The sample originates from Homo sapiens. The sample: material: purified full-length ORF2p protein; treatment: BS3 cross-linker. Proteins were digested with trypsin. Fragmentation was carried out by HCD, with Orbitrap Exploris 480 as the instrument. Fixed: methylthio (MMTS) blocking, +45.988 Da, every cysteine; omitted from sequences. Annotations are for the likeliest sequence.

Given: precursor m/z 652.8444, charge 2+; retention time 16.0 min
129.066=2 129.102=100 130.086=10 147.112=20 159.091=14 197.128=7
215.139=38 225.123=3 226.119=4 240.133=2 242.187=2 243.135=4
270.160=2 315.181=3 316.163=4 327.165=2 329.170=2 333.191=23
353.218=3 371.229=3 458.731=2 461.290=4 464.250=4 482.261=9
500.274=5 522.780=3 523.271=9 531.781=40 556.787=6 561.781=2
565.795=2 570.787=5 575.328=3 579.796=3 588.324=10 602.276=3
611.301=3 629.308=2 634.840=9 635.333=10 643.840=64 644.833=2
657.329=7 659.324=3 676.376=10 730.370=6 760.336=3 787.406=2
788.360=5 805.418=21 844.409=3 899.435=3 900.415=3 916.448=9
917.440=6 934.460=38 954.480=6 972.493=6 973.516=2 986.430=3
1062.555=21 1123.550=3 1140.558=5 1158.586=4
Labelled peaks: no assignments
Peptide call: no confident match
Precursor neutral mass: 1303.674 Da